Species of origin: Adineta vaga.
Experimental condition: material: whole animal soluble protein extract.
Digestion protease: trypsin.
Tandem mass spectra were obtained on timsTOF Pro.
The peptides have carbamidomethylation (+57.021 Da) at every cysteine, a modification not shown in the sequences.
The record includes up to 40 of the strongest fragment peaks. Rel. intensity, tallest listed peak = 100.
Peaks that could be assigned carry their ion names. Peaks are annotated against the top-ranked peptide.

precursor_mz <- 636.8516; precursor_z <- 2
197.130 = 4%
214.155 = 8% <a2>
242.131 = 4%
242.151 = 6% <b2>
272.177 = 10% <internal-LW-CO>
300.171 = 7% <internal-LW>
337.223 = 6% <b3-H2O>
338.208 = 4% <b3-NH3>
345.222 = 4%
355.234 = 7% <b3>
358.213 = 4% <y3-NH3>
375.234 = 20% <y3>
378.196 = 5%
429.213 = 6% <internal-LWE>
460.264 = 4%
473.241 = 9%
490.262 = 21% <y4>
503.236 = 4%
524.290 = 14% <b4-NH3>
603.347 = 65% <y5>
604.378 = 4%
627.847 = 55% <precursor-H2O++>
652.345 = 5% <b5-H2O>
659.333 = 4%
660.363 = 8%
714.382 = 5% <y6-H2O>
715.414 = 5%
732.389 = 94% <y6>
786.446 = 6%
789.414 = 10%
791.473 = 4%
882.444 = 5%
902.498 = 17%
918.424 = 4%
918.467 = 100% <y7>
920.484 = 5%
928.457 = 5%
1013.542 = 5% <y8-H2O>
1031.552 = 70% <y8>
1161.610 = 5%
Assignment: QILWEIDSLR (tentative) or QIIWELDSLR (tentative) or QIIWEIDSLR (doubtful)
Mass alone cannot separate the I and L versions.
Precursor neutral mass: 1271.689 Da